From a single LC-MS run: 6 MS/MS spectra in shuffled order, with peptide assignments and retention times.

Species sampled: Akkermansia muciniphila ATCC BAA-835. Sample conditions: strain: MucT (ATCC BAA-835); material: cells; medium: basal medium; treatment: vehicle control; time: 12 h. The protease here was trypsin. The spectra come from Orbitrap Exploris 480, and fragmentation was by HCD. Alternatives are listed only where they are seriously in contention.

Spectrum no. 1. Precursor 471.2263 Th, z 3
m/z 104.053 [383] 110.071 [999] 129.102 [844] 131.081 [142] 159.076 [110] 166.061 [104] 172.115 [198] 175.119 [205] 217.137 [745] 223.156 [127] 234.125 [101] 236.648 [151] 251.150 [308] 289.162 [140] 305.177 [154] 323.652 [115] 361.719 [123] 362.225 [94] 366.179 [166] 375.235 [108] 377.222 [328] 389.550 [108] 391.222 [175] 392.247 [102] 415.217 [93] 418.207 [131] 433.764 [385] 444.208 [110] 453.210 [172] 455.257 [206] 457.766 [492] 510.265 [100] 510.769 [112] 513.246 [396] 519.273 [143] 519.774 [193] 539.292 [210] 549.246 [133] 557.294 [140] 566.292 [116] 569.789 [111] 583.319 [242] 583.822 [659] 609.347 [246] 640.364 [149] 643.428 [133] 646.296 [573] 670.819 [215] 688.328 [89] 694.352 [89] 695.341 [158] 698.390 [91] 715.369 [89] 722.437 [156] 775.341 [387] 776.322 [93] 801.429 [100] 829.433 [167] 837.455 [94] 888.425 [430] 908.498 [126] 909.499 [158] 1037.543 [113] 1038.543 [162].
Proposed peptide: ASDIHIEPMENR - very high
Annotated peaks:
ion	m/z
y1+	175.119
y2+	289.162
y3+	418.207
y4+	549.246
y5+	646.296
y5++	323.652
y6+	775.341
y7+	888.425
y8++	513.246
y9++	569.789
y11++	670.819
b2+	159.076
a2+	131.081
internal-DIH	366.179
internal-SDIH	453.210
imm. M	104.053
imm. H	110.071
Looks chimeric with: MLKEADLHPSLR/3 at m/z 470.59, with y3+ 375.235, y5+ 609.347, y6+ 722.437, y7+ 837.455, y8+ 908.498, y9+ 1037.543
RT: 18.3 min

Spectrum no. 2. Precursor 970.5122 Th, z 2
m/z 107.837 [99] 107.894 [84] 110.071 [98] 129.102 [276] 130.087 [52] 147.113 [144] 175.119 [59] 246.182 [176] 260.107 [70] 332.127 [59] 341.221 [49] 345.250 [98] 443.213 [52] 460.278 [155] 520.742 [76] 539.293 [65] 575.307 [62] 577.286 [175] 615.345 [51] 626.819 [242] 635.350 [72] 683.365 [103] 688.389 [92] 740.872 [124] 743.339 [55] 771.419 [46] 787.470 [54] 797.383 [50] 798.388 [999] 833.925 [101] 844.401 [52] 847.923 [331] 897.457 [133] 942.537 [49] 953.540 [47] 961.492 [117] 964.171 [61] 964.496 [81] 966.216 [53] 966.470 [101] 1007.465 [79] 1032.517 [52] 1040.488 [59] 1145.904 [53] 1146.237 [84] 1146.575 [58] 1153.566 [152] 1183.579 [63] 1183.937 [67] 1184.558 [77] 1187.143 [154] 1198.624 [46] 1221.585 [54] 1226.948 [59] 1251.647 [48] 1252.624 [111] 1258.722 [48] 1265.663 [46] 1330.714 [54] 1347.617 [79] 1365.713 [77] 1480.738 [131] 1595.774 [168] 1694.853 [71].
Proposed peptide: MQLGHDRMAIVLDDVVK - very high
Annotated peaks:
ion	m/z
y1+	147.113
y2+	246.182
y3+	345.250
y4+	460.278
y5+	575.307
y6+	688.389
y11+	1258.722
b2+	260.107
b9+	1040.488
b9++	520.742
b10+	1153.566
b10++	577.286
b11+	1252.624
b11++	626.819
b12+	1365.713
b12++	683.365
b13+	1480.738
b13++	740.872
b14+	1595.774
b14++	798.388
b15+	1694.853
b15++	847.923
b16++	897.457
y1-H2O+	129.102
y1-NH3+	130.087
internal-VLDD	443.213
imm. H	110.071
Looks chimeric with: EGRPVPPQYAGLKFFNVYGPNEYHK/3 at m/z 969.82, with b5+ 539.293, y7+ 844.401, y8+ 1007.465, b12+ 1265.663
RT: 31.3 min

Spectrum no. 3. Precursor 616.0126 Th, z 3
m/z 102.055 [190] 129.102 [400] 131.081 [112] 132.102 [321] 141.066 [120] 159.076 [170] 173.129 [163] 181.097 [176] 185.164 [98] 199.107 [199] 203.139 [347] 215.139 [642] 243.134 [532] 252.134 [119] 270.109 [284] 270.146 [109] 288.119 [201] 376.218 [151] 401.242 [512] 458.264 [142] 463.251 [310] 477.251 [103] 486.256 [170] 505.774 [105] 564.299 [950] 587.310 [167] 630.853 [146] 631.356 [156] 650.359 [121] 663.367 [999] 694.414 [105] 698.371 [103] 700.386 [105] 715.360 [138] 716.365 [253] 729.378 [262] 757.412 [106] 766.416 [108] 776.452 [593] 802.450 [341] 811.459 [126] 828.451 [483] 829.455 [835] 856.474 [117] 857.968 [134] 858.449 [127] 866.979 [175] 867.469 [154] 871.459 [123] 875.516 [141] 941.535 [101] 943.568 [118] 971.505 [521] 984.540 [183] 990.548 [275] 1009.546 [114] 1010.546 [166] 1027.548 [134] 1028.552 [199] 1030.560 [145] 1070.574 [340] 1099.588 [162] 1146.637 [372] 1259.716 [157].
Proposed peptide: IETDKLGVDVLVTSTQK - very high
Annotated peaks:
ion	m/z
y3+	376.218
y4+	463.251
y5+	564.299
y6+	663.367
y7+	776.452
y8+	875.516
y9+	990.548
y11+	1146.637
y12+	1259.716
y13++	694.414
y15++	802.450
y16++	866.979
b2+	243.134
b6+	700.386
b7+	757.412
b8+	856.474
b9+	971.505
b9++	486.256
b10+	1070.574
y1-H2O+	129.102
y16-H2O++	857.968
y16-NH3++	858.449
b9-H2O++	477.251
a2+	215.139
internal-TDKL	458.264
imm. E	102.055
Looks chimeric with: ASELGKEIPTAL/2 at m/z 614.84, with y1+ 132.102, b2+ 159.076, y2+ 203.139, b3+ 288.119, y4+ 401.242, b7+ 715.360, b8+ 828.451
RT: 29.2 min

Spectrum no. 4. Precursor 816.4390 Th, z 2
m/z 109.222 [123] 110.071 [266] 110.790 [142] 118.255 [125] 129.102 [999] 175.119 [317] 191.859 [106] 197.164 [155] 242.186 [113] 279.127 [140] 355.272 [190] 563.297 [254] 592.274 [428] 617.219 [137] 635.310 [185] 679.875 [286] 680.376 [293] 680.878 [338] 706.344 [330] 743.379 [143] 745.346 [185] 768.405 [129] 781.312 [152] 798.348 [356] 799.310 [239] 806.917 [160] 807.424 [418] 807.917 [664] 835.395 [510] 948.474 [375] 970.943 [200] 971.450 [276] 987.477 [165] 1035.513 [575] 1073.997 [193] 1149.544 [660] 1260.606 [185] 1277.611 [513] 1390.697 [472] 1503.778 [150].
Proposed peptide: KLLQNSLEATSGNTR - very high
Annotated peaks:
ion	m/z
y1+	175.119
y6+	635.310
y7+	706.344
y8+	835.395
y9+	948.474
y10+	1035.513
y11+	1149.544
y12+	1277.611
y13+	1390.697
y14+	1503.778
b2+	242.186
b3+	355.272
y14-H2O++	743.379
p-H2O++	807.424
p-NH3++	807.917
RT: 16.1 min

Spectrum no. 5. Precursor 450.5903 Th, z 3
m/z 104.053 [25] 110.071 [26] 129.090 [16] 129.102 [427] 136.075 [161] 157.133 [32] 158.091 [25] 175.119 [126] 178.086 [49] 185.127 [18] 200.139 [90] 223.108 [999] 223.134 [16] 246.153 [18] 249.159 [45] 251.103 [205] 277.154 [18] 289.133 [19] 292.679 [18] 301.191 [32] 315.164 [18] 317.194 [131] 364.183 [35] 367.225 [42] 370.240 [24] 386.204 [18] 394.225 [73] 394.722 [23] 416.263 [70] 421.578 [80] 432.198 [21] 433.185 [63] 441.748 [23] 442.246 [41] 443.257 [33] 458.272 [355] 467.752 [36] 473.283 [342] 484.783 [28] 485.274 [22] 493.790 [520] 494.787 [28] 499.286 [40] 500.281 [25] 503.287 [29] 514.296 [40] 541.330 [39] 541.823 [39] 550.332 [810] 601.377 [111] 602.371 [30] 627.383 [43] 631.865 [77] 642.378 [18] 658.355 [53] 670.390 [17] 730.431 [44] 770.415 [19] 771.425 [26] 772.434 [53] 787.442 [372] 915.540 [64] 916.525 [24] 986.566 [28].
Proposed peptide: SYLAKGEKGVAAR - very high
Annotated peaks:
ion	m/z
y1+	175.119
y2+	246.153
y3+	317.194
y4+	416.263
y5+	473.283
y6+	601.377
y6++	301.191
y8+	787.442
y8++	394.225
y9+	915.540
y9++	458.272
y10+	986.566
y10++	493.790
y11++	550.332
y11+++	367.225
y12++	631.865
y12+++	421.578
b2+	251.103
b3+	364.183
b9++	467.752
y1-NH3+	158.091
y6-NH3++	292.679
y8-NH3+	770.415
y10-H2O++	484.783
y10-NH3++	485.274
y11-H2O++	541.330
y11-NH3++	541.823
a2+	223.108
internal-LA-CO	157.133
internal-LA	185.127
internal-AK	200.139
internal-YL-CO	249.159
internal-YL	277.154
internal-KGE	315.164
internal-AKGE	386.204
imm. Y	136.075
RT: 9.7 min

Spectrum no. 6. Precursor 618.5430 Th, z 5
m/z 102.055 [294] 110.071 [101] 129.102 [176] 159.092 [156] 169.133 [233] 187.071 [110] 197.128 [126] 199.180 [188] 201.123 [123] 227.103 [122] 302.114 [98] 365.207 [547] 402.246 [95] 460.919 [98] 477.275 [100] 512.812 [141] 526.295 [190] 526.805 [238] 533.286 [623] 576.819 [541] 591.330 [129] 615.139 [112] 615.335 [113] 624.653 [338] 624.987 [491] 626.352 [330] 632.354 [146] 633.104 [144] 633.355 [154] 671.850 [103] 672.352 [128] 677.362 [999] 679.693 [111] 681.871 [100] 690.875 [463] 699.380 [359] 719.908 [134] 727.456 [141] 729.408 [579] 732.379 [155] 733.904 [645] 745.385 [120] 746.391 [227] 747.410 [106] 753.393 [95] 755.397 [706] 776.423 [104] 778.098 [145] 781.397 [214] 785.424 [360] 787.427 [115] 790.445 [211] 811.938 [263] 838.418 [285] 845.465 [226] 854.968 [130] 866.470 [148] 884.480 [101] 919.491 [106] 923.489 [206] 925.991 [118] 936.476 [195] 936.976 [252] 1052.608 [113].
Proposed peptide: LIDRKTPEVWDILEEVTKGHPVMLNR - high
Annotated peaks:
ion	m/z
y3+	402.246
y4+	533.286
y5+	632.354
y6+	729.408
y6++	365.207
y7+	866.470
y8+	923.489
y9++	526.295
y10++	576.819
y11++	626.352
y12++	690.875
y12+++	460.919
y13++	755.397
y14++	811.938
y16++	925.991
y17+++	679.693
b8++	477.275
b9+	1052.608
b9++	526.805
b11++	677.362
b12++	733.904
b13++	790.445
b14++	854.968
b15++	919.491
b20+++	787.427
y12-H2O++	681.871
y13-H2O++	746.391
a2+	199.180
internal-PV-CO	169.133
internal-PV	197.128
internal-VT	201.123
internal-PE	227.103
internal-WD	302.114
imm. E	102.055
imm. H	110.071
imm. W	159.092
RT: 42.9 min